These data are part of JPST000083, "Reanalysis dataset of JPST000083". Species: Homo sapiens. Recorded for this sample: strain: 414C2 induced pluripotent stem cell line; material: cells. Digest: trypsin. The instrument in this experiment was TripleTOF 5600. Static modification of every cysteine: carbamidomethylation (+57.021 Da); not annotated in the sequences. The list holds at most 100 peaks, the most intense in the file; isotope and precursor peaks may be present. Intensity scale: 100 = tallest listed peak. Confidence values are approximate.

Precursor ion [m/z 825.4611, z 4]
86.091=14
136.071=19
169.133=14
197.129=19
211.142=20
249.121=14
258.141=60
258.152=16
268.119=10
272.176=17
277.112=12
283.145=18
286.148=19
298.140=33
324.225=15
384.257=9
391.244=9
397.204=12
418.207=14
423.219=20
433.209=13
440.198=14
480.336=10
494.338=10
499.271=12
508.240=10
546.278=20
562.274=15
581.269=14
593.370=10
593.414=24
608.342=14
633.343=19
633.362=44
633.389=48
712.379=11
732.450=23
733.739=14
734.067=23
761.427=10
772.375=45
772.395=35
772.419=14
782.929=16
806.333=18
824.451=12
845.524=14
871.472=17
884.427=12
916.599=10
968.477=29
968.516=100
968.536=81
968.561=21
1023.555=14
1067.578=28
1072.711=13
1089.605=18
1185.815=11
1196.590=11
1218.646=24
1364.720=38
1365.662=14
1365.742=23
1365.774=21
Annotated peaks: y(4) (546.278) | y(6) +PE (772.375) | y(8) +PV (968.477) | y(9) +V (1067.578) | y(10) +E (1196.590) | y(12) +PA (1364.720) | b(6) (593.414)
Peptide call: LGVPLLPLTPAIYTGAVEEPAEVPVPEQGWR - tentative, 60%